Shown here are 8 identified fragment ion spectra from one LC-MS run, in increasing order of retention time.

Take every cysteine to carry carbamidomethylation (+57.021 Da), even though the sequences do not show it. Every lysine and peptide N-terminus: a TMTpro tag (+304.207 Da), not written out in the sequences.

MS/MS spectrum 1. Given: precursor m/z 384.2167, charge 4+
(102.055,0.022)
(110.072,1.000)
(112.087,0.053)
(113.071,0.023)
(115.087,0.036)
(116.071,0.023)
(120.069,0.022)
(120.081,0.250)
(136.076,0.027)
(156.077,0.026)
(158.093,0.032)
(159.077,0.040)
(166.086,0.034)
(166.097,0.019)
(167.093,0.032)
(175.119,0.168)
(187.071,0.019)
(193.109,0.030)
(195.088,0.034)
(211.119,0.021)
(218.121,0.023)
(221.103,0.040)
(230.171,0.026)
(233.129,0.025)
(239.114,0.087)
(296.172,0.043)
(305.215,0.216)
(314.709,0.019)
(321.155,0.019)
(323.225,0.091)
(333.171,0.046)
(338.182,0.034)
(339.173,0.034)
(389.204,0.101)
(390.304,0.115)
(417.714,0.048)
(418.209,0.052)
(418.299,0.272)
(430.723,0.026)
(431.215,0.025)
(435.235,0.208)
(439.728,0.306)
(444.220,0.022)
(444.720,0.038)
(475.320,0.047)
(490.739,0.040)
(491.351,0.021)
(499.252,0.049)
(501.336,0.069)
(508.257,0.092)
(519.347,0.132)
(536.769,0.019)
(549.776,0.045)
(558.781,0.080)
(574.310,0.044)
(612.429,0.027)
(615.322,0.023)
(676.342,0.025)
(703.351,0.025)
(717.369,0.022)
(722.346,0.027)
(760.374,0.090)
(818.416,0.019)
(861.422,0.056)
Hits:
  LTHTGERPYR (0.99)
Fragment matches:
- 175.119: y1 +R
- 338.182: y2 +Y
- 435.235: y3 +P
- 218.121: y3++
- 296.172: y4++ +R
- 389.204: y6++ +GE
- 439.728: y7++ +T
- 508.257: y8++ +H
- 339.173: y8+++
- 558.781: y9++ +T
- 418.299: b1 +L
- 519.347: b2 +T
- 158.093: y1-NH3
- 321.155: y2-NH3
- 418.209: y3-NH3
- 574.310: y4-NH3
- 703.351: y5-NH3
- 760.374: y6-NH3
- 861.422: y7-NH3
- 430.723: y7-H2O++
- 431.215: y7-NH3++
- 499.252: y8-H2O++
- 549.776: y9-H2O++
- 501.336: b2-H2O
- 390.304: a1
- 491.351: a2
- 159.077: internal TG
- 187.071: internal GE
- 211.119: internal TH-CO
- 221.103: internal TH-H2O
- 239.114: internal TH
- 444.220: internal TGER
- 102.055: Imm-E
- 110.072: Imm-H
- 112.087: Imm-R-NH3
- 136.076: Imm-Y
- 305.215: tag ion

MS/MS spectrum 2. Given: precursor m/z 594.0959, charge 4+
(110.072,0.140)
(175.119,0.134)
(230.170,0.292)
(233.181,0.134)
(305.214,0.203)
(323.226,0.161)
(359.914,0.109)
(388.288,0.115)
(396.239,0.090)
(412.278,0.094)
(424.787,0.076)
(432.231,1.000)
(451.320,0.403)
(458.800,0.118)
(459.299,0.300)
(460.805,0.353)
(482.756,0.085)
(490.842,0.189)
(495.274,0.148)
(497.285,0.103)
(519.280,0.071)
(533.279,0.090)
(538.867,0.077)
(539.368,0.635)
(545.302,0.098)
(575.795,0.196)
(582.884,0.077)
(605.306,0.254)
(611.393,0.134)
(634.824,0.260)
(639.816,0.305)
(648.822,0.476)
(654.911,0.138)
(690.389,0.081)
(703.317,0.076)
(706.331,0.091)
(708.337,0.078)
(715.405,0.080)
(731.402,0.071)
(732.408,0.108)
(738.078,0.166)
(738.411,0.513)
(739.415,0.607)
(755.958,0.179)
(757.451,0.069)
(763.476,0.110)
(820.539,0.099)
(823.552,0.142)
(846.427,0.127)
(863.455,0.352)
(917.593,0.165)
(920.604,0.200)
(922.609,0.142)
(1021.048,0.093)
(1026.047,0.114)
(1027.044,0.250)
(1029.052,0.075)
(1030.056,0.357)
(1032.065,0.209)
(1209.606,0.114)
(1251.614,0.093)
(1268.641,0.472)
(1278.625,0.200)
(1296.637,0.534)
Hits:
  RASEDTTSGSPPKK (0.99)
Fragment matches:
- 451.320: y1 +K
- 490.842: y3++ +PK
- 539.368: y4++ +P
- 359.914: y4+++
- 582.884: y5++ +S
- 611.393: y6++ +G
- 654.911: y7++ +S
- 755.958: y9++ +TT
- 863.455: b5
- 432.231: b5++
- 482.756: b6++ +T
- 533.279: b7++ +T
- 1209.606: b9 +SG
- 605.306: b9++
- 1296.637: b10 +S
- 648.822: b10++
- 731.402: b4-NH3
- 846.427: b5-NH3
- 1278.625: b10-H2O
- 639.816: b10-H2O++
- 1268.641: a10
- 305.214: tag ion

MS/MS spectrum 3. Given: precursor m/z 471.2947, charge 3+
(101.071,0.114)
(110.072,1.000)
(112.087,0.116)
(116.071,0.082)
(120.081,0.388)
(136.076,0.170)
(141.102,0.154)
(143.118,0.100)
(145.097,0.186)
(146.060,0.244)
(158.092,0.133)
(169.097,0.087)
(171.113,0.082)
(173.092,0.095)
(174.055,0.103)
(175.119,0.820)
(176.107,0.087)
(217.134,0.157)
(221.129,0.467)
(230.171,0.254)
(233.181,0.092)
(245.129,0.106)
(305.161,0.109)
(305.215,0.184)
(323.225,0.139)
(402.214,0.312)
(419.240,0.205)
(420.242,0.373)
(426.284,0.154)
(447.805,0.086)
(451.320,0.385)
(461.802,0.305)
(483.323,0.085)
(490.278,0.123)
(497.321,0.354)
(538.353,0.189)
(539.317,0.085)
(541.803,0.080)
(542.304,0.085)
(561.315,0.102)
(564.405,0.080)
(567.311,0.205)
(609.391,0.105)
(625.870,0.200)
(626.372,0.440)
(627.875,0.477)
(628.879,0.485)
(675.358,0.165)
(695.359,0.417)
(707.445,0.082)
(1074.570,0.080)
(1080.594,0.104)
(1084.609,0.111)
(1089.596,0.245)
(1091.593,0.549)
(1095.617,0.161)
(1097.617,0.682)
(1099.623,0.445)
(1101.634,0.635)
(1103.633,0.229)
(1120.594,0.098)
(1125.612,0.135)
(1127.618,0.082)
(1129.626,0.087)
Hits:
  KNAAPFR (0.98)
Fragment matches:
- 175.119: y1 +R
- 419.240: y3 +PF
- 490.278: y4 +A
- 561.315: y5 +A
- 675.358: y6 +N
- 426.284: b2++ +KN
- 461.802: b3++ +A
- 497.321: b4++ +A
- 158.092: y1-NH3
- 305.161: y2-NH3
- 402.214: y3-NH3
- 112.087: Imm-R-NH3
- 120.081: Imm-F
- 305.215: tag ion

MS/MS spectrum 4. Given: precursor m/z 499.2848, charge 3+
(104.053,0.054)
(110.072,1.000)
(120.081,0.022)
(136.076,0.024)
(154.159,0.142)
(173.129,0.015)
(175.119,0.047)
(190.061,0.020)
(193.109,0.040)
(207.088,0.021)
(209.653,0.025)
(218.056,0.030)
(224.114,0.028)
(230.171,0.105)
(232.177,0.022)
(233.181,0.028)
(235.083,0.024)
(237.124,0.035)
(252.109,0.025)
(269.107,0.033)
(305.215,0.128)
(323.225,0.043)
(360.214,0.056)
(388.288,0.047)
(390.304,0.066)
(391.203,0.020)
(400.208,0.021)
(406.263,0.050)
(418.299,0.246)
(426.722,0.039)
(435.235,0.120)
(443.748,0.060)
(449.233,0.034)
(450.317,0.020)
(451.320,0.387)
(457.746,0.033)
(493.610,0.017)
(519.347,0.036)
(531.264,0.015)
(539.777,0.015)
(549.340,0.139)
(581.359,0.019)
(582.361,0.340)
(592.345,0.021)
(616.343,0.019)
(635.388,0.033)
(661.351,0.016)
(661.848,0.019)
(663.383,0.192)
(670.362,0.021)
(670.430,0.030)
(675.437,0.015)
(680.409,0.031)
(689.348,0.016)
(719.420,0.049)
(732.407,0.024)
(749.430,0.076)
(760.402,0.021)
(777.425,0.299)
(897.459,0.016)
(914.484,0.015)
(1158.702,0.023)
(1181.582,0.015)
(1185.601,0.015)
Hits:
  LMNNHMK (0.99)
Fragment matches:
- 451.320: y1 +K
- 582.361: y2 +M
- 719.420: y3 +H
- 360.214: y3++
- 539.777: y6++ +MNN
- 418.299: b1 +L
- 549.340: b2 +M
- 663.383: b3 +N
- 777.425: b4 +N
- 914.484: b5 +H
- 457.746: b5++
- 531.264: y6-NH3++
- 760.402: b4-NH3
- 897.459: b5-NH3
- 449.233: b5-NH3++
- 390.304: a1
- 635.388: a3
- 749.430: a4
- 493.610: precursor-NH3+++
- 224.114: internal NH-CO
- 252.109: internal NH
- 269.107: internal HM
- 104.053: Imm-M
- 110.072: Imm-H
- 305.215: tag ion

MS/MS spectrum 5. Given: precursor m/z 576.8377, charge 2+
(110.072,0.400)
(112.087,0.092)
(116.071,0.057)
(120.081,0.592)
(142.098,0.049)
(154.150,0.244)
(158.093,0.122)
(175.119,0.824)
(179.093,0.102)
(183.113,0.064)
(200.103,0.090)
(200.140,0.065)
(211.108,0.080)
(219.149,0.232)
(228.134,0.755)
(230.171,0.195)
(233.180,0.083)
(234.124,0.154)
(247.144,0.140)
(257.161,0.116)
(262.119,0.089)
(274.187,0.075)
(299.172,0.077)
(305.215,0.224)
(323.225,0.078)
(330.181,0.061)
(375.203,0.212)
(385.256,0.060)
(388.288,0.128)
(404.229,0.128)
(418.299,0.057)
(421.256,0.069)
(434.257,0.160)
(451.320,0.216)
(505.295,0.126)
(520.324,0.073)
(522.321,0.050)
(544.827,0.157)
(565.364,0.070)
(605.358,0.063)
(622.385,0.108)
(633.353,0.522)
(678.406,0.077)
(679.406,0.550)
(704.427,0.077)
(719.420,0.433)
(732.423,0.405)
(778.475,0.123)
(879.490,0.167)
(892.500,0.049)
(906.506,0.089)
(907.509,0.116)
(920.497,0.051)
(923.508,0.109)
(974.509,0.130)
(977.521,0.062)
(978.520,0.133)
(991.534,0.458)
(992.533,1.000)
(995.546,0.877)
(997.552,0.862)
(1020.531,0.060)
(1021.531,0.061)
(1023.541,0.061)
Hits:
  EAQVFVR (0.99)
Fragment matches:
- 175.119: y1 +R
- 274.187: y2 +V
- 421.256: y3 +F
- 520.324: y4 +V
- 719.420: y6 +AQ
- 434.257: b1 +E
- 505.295: b2 +A
- 633.353: b3 +Q
- 732.423: b4 +V
- 879.490: b5 +F
- 158.093: y1-NH3
- 257.161: y2-NH3
- 404.229: y3-NH3
- 605.358: a3
- 704.427: a4
- 299.172: internal AQV
- 375.203: internal QVF
- 112.087: Imm-R-NH3
- 120.081: Imm-F
- 305.215: tag ion

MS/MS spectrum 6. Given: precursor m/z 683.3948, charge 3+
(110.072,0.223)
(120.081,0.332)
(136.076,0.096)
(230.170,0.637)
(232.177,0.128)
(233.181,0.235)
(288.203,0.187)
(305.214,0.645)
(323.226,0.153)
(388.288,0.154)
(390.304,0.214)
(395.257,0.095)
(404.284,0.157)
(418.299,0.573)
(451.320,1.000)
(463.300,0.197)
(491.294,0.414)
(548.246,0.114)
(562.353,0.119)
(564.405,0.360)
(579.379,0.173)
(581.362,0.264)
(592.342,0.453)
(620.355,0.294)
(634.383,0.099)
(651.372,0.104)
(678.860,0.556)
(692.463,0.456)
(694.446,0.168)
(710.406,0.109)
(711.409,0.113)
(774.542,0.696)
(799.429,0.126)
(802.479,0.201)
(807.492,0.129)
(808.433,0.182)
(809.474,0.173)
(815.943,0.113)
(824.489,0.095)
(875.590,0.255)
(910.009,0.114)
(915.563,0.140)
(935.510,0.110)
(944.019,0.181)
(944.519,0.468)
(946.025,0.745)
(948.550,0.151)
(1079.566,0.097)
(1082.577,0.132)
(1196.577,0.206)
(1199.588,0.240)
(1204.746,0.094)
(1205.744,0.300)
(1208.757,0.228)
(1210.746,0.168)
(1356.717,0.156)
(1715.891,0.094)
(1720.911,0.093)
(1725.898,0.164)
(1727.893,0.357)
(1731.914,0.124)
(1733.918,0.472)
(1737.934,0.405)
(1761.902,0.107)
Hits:
  IYIDRFEDLQK (0.99)
Fragment matches:
- 451.320: y1 +K
- 579.379: y2 +Q
- 692.463: y3 +L
- 807.492: y4 +D
- 620.355: y7++ +RFE
- 815.943: y10++ +YID
- 418.299: b1 +I
- 581.362: b2 +Y
- 694.446: b3 +I
- 809.474: b4 +D
- 1356.717: b8
- 678.860: b8++
- 799.429: b10++ +LQ
- 562.353: y2-NH3
- 948.550: b5-NH3
- 390.304: a1
- 548.246: internal DRFE
- 120.081: Imm-F
- 136.076: Imm-Y
- 305.214: tag ion

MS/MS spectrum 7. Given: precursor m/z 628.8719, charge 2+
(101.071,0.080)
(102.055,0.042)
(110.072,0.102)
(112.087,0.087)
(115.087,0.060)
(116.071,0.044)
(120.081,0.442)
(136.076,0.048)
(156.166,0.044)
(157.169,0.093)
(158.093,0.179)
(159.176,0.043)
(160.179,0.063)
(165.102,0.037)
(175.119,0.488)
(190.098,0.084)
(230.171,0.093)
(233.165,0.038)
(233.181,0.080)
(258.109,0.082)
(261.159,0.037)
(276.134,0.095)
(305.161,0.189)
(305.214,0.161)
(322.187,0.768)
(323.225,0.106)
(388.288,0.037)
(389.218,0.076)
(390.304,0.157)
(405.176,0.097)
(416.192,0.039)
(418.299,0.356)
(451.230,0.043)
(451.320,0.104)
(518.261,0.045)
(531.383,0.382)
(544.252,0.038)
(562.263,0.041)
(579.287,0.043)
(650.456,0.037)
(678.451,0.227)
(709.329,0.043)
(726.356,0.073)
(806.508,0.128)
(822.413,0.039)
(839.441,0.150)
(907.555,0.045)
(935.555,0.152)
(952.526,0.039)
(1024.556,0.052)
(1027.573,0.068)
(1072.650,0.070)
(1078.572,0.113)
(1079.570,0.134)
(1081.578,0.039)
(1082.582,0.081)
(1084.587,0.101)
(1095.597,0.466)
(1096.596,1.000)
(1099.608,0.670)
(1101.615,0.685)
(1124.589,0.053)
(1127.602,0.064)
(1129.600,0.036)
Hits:
  ILFQEFR (0.99)
Fragment matches:
- 175.119: y1 +R
- 322.187: y2 +F
- 451.230: y3 +E
- 579.287: y4 +Q
- 726.356: y5 +F
- 839.441: y6 +L
- 418.299: b1 +I
- 531.383: b2 +L
- 678.451: b3 +F
- 806.508: b4 +Q
- 935.555: b5 +E
- 158.093: y1-NH3
- 305.161: y2-NH3
- 562.263: y4-NH3
- 709.329: y5-NH3
- 822.413: y6-NH3
- 390.304: a1
- 650.456: a3
- 907.555: a5
- 233.165: internal LF-CO
- 258.109: internal QE
- 261.159: internal LF
- 276.134: internal FQ
- 389.218: internal LFQ
- 405.176: internal FQE
- 518.261: internal LFQE
- 101.071: Imm-Q
- 102.055: Imm-E
- 112.087: Imm-R-NH3
- 120.081: Imm-F
- 305.214: tag ion

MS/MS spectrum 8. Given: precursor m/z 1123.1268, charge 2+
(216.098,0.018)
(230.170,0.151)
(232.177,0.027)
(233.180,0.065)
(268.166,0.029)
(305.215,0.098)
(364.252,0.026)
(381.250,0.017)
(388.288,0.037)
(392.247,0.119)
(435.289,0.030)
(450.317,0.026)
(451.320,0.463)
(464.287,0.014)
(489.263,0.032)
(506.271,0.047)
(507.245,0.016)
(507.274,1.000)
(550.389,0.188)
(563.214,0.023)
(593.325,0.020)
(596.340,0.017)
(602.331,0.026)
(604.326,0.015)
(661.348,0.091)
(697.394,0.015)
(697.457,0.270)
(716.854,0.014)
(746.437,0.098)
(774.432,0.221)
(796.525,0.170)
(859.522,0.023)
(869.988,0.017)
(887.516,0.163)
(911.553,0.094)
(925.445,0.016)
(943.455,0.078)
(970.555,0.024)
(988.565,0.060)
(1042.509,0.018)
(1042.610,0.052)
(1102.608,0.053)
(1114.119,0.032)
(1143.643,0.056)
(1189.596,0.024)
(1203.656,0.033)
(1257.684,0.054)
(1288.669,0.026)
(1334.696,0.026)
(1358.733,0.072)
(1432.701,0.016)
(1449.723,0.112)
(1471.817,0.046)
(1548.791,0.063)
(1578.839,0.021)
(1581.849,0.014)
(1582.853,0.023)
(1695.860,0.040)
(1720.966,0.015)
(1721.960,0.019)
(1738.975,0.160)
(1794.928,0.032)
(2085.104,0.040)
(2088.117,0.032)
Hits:
  SDPGLLTNTMDVFVK (0.99)
Fragment matches:
- 451.320: y1 +K
- 550.389: y2 +V
- 697.457: y3 +F
- 796.525: y4 +V
- 911.553: y5 +D
- 1143.643: y7 +TM
- 1257.684: y8 +N
- 1358.733: y9 +T
- 1471.817: y10 +L
- 1738.975: y13 +PGL
- 869.988: y13++
- 392.247: b1 +S
- 507.274: b2 +D
- 604.326: b3 +P
- 661.348: b4 +G
- 774.432: b5 +L
- 887.516: b6 +L
- 988.565: b7 +T
- 1102.608: b8 +N
- 1203.656: b9 +T
- 1334.696: b10 +M
- 1449.723: b11 +D
- 1548.791: b12 +V
- 1695.860: b13 +F
- 1794.928: b14 +V
- 1720.966: y13-H2O
- 1721.960: y13-NH3
- 489.263: b2-H2O
- 970.555: b7-H2O
- 1432.701: b11-NH3
- 364.252: a1
- 746.437: a5
- 859.522: a6
- 1114.119: precursor-H2O++
- 216.098: internal TN
- 268.166: internal PGL
- 381.250: internal PGLL
- 596.340: internal PGLLTN
- 305.215: tag ion

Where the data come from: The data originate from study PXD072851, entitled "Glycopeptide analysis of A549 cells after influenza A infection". Sample details: organism: Homo sapiens; influenza A virus; strain: A549; material: cells; fraction: F14. Proteolysis: trypsin. The experiment used HCD for fragmentation.